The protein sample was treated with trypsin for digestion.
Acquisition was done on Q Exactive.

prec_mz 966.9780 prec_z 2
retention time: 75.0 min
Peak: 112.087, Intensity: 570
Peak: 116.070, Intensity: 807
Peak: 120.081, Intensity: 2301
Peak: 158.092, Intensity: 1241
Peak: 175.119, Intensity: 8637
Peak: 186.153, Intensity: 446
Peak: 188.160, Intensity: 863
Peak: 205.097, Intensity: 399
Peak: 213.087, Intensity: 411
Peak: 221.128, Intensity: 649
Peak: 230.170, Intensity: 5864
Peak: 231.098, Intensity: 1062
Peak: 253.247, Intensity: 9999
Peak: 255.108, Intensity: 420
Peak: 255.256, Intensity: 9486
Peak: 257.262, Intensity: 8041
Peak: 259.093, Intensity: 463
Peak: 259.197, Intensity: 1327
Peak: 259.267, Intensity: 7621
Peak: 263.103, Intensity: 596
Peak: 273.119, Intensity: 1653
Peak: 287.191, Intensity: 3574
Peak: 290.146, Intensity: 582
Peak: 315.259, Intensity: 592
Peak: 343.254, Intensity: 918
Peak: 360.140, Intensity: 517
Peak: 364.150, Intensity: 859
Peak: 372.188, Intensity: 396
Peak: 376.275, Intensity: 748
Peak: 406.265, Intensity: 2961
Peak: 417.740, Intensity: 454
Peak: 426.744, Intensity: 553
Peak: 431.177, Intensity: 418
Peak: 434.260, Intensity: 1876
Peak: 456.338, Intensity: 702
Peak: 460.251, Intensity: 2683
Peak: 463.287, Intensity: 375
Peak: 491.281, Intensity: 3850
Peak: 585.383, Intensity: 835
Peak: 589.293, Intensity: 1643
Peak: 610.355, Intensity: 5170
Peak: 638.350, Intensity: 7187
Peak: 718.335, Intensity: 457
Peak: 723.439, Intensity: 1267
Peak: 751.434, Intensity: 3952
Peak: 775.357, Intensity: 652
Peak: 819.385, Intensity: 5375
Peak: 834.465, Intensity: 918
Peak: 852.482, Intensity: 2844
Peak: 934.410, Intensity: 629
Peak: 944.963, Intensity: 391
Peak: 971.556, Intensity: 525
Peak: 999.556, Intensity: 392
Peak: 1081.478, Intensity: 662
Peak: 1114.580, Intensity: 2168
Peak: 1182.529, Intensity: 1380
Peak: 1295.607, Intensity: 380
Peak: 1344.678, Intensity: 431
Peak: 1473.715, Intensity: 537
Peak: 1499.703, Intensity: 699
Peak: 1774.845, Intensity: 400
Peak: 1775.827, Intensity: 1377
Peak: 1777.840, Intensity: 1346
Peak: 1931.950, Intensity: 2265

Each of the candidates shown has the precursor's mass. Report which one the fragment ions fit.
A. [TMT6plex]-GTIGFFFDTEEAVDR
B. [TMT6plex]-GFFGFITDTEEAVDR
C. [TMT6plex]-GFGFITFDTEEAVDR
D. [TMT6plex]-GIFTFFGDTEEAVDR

Answer: C

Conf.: almost certain
Matched peaks:
112.087 → Imm-R-NH3
120.081 → Imm-F
158.092 → y1-NH3
175.119 → y1
205.097 → internal FG
213.087 → internal TE-H2O
230.170 → whole tag
231.098 → internal TE
259.093 → internal EE
259.197 → a1
263.103 → internal FD
273.119 → y2-NH3
287.191 → b1
290.146 → y2
360.140 → internal TEE
364.150 → internal TFD
372.188 → y3-NH3
406.265 → a2
431.177 → internal TEEA
434.260 → b2
460.251 → y4
463.287 → a3
491.281 → b3
589.293 → y5
610.355 → a4
638.350 → b4
718.335 → y6
723.439 → a5
751.434 → b5
819.385 → y7
834.465 → b6-H2O
852.482 → b6
934.410 → y8
971.556 → a7
999.556 → b7
1081.478 → y9
1114.580 → b8
1182.529 → y10
1295.607 → y11
1344.678 → b10
1473.715 → b11
1499.703 → y13